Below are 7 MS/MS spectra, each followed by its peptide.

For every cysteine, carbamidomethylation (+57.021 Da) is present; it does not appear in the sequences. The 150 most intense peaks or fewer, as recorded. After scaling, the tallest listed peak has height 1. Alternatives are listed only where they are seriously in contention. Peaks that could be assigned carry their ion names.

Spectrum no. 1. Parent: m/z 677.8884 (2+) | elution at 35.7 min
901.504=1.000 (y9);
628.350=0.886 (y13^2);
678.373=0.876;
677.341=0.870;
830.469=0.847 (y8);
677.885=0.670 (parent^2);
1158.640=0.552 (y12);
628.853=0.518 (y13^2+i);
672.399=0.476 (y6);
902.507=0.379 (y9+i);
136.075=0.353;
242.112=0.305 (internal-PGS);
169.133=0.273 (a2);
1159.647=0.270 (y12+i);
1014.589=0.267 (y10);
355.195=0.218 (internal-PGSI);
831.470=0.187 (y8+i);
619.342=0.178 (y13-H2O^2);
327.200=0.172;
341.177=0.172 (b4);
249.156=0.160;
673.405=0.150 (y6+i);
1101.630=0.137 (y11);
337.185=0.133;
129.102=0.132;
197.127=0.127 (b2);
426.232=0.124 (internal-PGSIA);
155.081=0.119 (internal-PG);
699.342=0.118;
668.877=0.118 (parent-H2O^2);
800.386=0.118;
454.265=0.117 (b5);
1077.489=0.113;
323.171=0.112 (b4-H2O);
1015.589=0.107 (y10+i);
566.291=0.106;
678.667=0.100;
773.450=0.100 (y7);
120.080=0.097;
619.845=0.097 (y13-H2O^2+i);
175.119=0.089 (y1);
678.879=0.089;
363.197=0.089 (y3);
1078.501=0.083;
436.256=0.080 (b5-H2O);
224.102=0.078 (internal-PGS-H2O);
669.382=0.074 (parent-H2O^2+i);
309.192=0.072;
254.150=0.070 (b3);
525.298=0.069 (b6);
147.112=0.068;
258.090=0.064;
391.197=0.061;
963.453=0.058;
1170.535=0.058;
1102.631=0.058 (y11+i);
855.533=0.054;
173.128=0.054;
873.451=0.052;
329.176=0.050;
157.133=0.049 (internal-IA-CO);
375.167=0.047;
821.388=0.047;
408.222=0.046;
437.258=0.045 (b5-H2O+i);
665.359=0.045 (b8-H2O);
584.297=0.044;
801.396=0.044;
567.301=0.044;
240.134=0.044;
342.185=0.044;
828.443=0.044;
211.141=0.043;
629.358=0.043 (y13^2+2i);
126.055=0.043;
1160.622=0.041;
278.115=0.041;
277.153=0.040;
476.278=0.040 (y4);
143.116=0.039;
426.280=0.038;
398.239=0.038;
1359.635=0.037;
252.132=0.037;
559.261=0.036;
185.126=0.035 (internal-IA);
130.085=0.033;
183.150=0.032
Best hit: VPGSIAGTPVLTSR (confidence 99%)

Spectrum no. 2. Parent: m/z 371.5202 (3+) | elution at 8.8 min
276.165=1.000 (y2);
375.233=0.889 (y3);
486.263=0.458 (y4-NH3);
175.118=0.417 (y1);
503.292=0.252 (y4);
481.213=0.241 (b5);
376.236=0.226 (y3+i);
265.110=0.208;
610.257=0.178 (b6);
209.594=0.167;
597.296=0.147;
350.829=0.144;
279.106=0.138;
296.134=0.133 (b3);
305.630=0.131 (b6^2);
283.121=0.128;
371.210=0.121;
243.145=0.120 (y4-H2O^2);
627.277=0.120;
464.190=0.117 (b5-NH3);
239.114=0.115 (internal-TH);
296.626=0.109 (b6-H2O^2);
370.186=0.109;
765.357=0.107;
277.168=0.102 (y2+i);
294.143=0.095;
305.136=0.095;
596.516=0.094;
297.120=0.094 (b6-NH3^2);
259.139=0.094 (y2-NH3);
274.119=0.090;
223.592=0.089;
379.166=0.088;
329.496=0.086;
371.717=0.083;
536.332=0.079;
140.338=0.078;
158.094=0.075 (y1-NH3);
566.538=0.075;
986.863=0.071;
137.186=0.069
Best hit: GTHGQEQVTR (confidence 99%)

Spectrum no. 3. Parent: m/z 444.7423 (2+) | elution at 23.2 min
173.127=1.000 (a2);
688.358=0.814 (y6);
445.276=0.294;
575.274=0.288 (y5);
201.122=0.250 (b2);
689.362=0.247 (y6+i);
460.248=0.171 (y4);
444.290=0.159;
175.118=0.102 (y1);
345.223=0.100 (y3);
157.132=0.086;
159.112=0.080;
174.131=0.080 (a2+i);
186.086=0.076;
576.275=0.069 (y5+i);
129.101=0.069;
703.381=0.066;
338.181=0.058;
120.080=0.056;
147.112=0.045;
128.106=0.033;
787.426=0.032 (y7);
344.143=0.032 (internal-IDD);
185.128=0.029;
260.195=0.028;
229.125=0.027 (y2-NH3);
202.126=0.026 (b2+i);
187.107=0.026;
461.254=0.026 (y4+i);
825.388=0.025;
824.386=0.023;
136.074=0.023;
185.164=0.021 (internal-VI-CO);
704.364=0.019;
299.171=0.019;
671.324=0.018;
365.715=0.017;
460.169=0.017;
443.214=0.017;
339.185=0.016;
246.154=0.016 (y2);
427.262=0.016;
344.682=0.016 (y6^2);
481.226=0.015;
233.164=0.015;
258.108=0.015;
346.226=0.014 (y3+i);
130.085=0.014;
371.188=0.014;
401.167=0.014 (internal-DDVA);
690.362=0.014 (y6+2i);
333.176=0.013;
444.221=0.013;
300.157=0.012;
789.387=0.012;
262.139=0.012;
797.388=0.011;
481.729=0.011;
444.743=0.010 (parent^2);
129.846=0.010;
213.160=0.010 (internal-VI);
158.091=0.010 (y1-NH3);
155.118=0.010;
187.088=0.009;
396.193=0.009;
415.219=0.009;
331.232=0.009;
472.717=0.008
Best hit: TVIDDVAR (confidence 99%)

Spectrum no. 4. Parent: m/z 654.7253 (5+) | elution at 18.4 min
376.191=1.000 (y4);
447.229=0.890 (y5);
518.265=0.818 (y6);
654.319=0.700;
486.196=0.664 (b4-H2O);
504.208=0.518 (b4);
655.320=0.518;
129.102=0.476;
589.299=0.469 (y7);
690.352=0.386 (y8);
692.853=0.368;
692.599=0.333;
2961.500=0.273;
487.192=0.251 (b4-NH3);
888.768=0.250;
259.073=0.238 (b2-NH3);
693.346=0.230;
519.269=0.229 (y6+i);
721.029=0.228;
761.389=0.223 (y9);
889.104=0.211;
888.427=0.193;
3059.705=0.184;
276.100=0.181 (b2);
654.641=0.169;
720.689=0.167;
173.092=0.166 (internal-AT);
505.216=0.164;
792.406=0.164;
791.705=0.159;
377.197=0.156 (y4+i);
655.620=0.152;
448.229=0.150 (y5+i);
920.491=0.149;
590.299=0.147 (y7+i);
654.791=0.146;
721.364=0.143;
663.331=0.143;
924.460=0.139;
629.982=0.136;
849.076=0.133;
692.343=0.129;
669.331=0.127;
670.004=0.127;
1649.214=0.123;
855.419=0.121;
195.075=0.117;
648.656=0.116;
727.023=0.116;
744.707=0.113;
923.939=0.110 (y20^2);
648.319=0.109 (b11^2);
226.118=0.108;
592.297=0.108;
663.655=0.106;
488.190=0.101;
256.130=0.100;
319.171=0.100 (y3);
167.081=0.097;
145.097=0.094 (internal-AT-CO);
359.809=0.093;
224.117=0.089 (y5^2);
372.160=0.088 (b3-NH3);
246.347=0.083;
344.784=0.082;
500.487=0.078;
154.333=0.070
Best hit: QM[Oxidation]LDPRPNNNVKPADDKAQSATTATAAAGGSR (confidence 90%)

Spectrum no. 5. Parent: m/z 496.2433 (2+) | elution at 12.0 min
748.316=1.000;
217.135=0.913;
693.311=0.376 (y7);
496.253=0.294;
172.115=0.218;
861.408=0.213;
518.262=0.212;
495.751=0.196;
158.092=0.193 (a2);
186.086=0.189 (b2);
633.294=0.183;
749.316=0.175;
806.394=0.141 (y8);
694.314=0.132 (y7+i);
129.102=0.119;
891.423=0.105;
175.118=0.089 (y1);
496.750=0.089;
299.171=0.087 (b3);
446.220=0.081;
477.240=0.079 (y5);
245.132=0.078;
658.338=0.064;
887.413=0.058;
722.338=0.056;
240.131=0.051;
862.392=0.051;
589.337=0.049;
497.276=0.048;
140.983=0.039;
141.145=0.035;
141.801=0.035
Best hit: NAISEASGSR (confidence 90%)

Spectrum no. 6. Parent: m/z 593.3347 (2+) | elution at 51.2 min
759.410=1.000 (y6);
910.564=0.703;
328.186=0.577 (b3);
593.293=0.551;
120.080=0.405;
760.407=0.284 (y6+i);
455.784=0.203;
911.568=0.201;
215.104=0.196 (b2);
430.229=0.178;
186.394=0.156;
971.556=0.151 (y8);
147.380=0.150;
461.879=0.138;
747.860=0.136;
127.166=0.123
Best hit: VDLVPTWVTR (confidence 90%)

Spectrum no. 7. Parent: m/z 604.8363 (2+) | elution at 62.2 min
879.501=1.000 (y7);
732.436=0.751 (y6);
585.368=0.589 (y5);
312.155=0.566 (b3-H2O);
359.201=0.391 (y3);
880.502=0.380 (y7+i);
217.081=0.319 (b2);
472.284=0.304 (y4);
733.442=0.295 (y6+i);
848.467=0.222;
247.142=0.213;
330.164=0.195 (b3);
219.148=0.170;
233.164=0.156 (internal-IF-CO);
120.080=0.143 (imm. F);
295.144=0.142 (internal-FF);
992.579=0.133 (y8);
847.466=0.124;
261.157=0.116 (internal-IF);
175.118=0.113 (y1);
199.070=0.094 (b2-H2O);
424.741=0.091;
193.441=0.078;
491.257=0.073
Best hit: DTIFFLLPSR (confidence 99%)

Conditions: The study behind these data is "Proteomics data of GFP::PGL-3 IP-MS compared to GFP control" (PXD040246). Sample source (organism): Caenorhabditis elegans. Conditions of this sample: material: embryos; treatment: heat stress (26 °C); extract: GFP-Trap immunoprecipitation. Digestion protease: trypsin. Fragment spectra were generated by HCD and measured on Orbitrap Exploris 480.